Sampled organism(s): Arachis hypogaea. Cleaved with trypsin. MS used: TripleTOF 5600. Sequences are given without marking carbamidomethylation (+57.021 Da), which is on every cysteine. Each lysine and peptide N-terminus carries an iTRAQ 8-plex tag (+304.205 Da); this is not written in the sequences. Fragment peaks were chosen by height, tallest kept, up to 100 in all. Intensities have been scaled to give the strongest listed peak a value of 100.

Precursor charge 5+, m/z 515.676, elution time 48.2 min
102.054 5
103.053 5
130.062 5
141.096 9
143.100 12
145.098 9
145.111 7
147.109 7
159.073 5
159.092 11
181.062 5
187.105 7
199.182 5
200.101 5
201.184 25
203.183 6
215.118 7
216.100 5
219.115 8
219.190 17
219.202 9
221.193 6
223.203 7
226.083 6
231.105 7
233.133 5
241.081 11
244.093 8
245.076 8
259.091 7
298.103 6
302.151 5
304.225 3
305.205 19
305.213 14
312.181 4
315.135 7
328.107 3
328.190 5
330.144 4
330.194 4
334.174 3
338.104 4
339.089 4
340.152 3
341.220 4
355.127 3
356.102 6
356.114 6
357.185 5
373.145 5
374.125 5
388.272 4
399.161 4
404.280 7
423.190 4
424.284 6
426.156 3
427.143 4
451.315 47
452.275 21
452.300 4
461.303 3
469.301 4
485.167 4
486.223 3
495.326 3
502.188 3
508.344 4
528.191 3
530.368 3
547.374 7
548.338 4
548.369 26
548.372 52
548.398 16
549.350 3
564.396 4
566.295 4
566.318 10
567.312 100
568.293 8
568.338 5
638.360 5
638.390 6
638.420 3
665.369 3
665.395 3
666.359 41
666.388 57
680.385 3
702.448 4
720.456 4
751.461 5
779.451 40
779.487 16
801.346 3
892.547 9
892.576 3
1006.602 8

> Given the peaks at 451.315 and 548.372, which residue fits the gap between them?
It works out to 97.057, which fits proline (P) (residue mass 97.053).

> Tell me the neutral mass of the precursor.
2573.344 Da, the result of (m/z minus 1.00728) times 5.

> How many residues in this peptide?
Number of residues: 17.

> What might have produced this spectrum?
FDVLLNEEEDAQFATPK, probability 0.99

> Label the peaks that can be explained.
102.05	imm E
305.21	whole tag
328.19	int(DVL)
341.22	int(LLN)
424.28	a1
451.32	y1
452.28	b1
486.22	int(LNEE)
548.37	y2
567.31	b2
638.39	a3
666.39	b3
702.45	y4-H2O
720.46	y4
779.45	b4
892.55	b5
1006.60	b6